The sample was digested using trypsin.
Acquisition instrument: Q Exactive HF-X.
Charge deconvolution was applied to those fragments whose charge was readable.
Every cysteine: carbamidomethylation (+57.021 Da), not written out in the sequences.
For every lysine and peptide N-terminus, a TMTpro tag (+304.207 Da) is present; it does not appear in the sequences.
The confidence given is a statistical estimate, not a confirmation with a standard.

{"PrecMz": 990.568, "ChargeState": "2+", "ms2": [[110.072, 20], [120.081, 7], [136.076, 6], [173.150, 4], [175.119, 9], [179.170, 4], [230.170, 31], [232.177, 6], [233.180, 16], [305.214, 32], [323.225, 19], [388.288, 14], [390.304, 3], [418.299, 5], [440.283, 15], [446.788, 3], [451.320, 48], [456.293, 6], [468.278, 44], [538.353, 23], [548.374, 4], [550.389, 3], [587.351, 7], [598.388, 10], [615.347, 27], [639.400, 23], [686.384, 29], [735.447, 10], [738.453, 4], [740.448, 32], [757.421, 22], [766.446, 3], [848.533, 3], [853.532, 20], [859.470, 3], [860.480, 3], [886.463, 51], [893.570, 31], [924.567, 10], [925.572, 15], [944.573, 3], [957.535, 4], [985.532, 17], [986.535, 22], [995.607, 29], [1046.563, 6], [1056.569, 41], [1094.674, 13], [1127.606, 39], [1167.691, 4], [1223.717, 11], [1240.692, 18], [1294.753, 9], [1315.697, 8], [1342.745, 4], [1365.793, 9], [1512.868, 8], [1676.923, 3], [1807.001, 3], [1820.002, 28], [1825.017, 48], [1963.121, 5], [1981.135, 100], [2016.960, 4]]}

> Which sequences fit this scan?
{"YFAAEVAALTTSK": "almost certain, 99%"}

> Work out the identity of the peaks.
y1 = 451.320 | y2 = 538.353 | y3 = 639.400 | y4 = 740.448 | y5 = 853.532 | y6 = 924.567 | y7 = 995.607 | y8 = 1094.674 | y9 = 1223.717 | y10 = 1294.753 | y11 = 1365.793 | y12 = 1512.868 | b1 = 468.278 | b2 = 615.347 | b3 = 686.384 | b4 = 757.421 | b5 = 886.463 | b6 = 985.532 | b7 = 1056.569 | b8 = 1127.606 | b9 = 1240.692 | a1 = 440.283 | a2 = 587.351 | a6 = 957.535 | Imm-F = 120.081 | Imm-Y = 136.076 | whole tag = 305.214

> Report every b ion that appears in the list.
b1, b2, b3, b4, b5, b6, b7, b8 and b9.

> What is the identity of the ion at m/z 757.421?
The annotation at m/z 757.421 is b4, which stands for the first 4 residues (YFAA), charge 1+.

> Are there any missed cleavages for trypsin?
The peptide contains none.

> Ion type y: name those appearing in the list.
y1, y2, y3, y4, y5, y6, y7, y8, y9, y10, y11 and y12.